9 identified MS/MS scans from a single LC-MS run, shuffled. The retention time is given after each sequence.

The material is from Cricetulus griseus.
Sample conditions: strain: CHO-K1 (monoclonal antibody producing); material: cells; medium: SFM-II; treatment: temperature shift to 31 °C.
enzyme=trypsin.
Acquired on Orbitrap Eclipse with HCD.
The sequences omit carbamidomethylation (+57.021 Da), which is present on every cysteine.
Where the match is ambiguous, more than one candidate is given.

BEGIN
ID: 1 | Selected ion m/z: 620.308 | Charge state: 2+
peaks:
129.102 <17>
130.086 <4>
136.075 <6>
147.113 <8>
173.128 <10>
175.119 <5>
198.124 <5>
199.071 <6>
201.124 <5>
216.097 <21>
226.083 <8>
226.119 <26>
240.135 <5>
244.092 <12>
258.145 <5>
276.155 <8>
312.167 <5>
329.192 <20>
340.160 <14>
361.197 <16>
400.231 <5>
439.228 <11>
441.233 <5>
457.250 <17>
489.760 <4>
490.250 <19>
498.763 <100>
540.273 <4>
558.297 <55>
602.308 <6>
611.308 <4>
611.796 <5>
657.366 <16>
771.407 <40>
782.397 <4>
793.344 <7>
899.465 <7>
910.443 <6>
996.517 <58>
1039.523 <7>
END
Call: NEPQNVTGAPGR
Assignment confidence: 99%
Assignments: 173.128 int. VT-CO, 175.119 y1, 198.124 int. PQ-CO, 201.124 int. VT, 216.097 a2, 226.083 b2-H2O, 226.119 int. PQ, 240.135 int. VTG-H2O, 244.092 b2, 258.145 int. VTG, 312.167 y3-NH3, 329.192 y3, 340.160 int. PQN, 400.231 y4, 439.228 int. PQNV, 441.233 y9-H2O^2, 457.250 y5, 489.760 y10-H2O^2, 490.250 y10-NH3^2, 498.763 y10^2, 540.273 int. PQNVT, 558.297 y6, 611.796 p-NH3^2, 657.366 y7, 771.407 y8, 899.465 y9, 996.517 y10
tR = 30.1 min

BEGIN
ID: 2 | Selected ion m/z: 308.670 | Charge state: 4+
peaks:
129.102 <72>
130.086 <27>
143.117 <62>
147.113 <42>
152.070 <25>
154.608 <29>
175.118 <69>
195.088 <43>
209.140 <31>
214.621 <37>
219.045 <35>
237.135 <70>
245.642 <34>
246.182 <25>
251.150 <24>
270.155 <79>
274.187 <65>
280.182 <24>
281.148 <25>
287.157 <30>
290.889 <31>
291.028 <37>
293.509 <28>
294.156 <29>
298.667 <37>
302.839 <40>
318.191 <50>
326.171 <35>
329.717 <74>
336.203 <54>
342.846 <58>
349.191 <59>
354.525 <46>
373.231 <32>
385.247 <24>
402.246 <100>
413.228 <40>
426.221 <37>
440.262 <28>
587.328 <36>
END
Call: GLHQVTGHGGLR
Assignment confidence: 99%
Assignments: 143.117 a2, 175.118 y1, 270.155 y5^2, 298.667 y6^2, 349.191 y7^2, 354.525 y10^3, 402.246 y4
tR = 21.4 min

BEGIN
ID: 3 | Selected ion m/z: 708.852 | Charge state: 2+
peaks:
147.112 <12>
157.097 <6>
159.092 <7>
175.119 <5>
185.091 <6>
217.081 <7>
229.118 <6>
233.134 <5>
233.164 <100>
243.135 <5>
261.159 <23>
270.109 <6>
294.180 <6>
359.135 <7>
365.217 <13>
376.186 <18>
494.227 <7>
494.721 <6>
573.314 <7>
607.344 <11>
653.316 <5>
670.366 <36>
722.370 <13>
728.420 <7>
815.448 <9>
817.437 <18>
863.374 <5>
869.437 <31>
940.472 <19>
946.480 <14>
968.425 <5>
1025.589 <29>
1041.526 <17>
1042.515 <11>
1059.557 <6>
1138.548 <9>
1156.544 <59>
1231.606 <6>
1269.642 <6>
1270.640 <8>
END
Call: FLDTAFDLEAFK
Assignment confidence: 99%
Assignments: 147.112 y1, 217.081 int. DT, 229.118 int. LD, 233.164 a2, 243.135 int. LE, 261.159 b2, 294.180 y2, 365.217 y3, 376.186 b3, 607.344 y5, 722.370 y6, 869.437 y7, 940.472 y8, 1041.526 y9, 1138.548 y10-H2O, 1156.544 y10, 1269.642 y11, 1270.640 y11 isotope
Probable second peptide in the scan: WGDIEFPPPFGR/2 at m/z 709.35, with 175.119 y1, 359.135 b3, 573.314 y5, 670.366 y6, 817.437 y7, 946.480 y8, 1059.557 y9, 1231.606 y11
tR = 116.5 min

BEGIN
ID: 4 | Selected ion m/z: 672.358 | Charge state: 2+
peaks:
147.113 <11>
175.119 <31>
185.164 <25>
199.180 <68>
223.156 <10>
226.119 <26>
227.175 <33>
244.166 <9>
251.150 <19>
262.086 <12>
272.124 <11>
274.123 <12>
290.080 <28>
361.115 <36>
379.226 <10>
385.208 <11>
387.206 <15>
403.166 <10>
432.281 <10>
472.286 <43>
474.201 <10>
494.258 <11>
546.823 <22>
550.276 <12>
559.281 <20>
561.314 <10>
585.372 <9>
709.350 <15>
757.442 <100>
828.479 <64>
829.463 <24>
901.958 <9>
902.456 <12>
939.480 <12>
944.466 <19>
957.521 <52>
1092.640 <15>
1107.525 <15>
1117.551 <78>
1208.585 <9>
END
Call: ILCEAPVESVVK
Assignment confidence: 90%
Assignments: 147.113 y1, 199.180 a2, 227.175 b2, 262.086 int. CE-CO, 274.123 int. LC, 290.080 int. CE, 361.115 int. CEA, 379.226 y7^2, 387.206 b3, 403.166 int. LCE, 432.281 y4, 474.201 int. LCEA, 550.276 y10-H2O^2, 559.281 y10^2, 757.442 y7, 828.479 y8, 957.521 y9, 1117.551 y10
tR = 69.3 min

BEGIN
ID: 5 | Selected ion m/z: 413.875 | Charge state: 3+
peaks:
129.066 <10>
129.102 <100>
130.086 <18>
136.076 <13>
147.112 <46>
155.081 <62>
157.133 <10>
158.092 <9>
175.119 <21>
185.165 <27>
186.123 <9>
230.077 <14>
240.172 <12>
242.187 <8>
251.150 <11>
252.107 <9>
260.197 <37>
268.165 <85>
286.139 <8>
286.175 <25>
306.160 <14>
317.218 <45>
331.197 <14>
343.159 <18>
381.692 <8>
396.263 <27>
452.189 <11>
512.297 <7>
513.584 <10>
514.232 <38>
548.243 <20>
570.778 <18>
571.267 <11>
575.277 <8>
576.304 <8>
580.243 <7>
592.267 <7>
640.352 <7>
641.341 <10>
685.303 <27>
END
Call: VIDNIHGCPSK
Assignment confidence: 99%
Assignments: 129.102 y1-H2O, 130.086 y1-NH3, 147.112 y1, 185.165 a2, 331.197 y3, 343.159 y6^2, 514.232 y9^2, 548.243 y5, 570.778 y10^2, 685.303 y6
tR = 27.2 min

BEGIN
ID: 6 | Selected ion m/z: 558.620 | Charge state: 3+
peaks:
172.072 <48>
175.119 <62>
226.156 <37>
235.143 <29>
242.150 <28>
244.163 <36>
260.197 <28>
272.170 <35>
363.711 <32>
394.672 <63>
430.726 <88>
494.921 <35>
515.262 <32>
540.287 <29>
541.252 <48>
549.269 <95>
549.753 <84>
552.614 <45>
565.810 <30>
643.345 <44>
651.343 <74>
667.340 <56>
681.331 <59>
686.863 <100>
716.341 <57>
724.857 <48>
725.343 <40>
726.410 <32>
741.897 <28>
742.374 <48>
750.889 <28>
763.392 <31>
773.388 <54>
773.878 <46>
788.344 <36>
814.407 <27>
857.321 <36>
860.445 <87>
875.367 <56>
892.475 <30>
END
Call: KPSPGEAFPEKETTR
Assignment confidence: 99%
Assignments: 175.119 y1, 226.156 b2, 430.726 y7^2, 552.614 p-H2O^3, 667.340 b7, 681.331 y12^2, 716.341 y13-NH3^2, 724.857 y13^2, 763.392 y6, 814.407 b8, 860.445 y7
tR = 29.0 min

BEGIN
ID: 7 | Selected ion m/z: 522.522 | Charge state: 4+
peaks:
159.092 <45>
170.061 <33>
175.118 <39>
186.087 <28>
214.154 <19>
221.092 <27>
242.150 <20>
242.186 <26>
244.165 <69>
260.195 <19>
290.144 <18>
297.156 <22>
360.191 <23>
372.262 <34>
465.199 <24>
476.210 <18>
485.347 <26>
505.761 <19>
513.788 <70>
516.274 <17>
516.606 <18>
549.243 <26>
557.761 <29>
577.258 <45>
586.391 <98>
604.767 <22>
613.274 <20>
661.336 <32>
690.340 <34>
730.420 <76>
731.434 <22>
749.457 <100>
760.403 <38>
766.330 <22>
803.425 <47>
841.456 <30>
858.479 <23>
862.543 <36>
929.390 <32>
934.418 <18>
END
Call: YGMNPHQTPAQLYTLKPK
Assignment confidence: 99%
Assignments: 221.092 b2, 244.165 y2, 297.156 int. PAQ, 372.262 y3, 465.199 b8^2, 485.347 y4, 549.243 b10^2, 586.391 y5, 604.767 b11-NH3^2, 613.274 b11^2, 731.434 y6-H2O, 749.457 y6, 862.543 y7, 929.390 b8
Probable second peptide in the scan: QLLLTADDR/2 at m/z 522.79, with 175.118 y1, 242.150 b2, 290.144 y2, 476.210 y4, 577.258 y5, 690.340 y6, 803.425 y7
tR = 59.5 min

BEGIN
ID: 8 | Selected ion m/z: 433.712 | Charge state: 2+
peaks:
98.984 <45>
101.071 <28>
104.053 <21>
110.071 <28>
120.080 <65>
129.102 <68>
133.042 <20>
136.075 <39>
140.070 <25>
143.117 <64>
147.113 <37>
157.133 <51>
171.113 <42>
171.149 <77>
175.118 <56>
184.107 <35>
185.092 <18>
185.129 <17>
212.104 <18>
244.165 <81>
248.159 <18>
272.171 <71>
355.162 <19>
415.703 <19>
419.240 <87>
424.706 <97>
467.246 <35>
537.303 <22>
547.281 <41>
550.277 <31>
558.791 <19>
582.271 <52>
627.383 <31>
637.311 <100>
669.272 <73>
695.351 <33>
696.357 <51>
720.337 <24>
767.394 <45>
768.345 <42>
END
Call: QTSMFPR
Assignment confidence: 99%
Assignments: 101.071 a1, 104.053 immonium M, 120.080 immonium F, 175.118 y1, 212.104 b2-H2O, 272.171 y2, 419.240 y3, 424.706 p-H2O^2, 550.277 y4, 637.311 y5
tR = 43.8 min

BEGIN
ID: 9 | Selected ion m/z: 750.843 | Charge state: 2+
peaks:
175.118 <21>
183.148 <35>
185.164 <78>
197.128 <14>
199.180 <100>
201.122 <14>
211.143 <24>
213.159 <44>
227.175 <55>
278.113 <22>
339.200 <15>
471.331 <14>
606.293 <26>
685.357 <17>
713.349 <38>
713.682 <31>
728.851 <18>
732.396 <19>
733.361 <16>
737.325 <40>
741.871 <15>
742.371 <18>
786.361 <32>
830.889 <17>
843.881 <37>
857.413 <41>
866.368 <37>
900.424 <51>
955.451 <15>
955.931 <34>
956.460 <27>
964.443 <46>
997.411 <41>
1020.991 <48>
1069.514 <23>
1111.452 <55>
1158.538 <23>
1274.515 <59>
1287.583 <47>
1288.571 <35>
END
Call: LLYNMEMEQMAK
Assignment confidence: 99%
Assignments: 199.180 a2, 201.122 y2-NH3, 227.175 b2, 606.293 y5, 737.325 y6, 866.368 y7, 997.411 y8, 1111.452 y9, 1274.515 y10
tR = 82.6 min